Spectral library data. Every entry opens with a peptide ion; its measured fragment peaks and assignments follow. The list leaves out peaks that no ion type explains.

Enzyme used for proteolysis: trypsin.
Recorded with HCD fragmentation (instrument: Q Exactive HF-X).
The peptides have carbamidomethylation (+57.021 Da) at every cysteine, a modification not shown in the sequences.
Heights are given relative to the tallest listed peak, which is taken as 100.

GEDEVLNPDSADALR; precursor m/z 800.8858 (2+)
• 175.122|7 y1
• 187.074|7 b2
• 302.102|15 b3
• 344.150|15 DEV internal
• 359.245|10 y3
• 403.153|5 a4
• 413.135|5 b4-H2O
• 431.147|18 b4
• 474.277|3 y4
• 502.221|11 a5
• 512.207|7 b5-H2O
• 530.216|15 b5
• 615.305|4 a6
• 632.345|16 y6
• 643.300|6 b6
• 740.315|3 b7-NH3
• 747.377|4 y7
• 844.428|100 y8
• 941.439|4 y9-NH3
• 958.472|48 y9
• 1071.558|43 y10
• 1170.625|7 y11
P(correct): 99%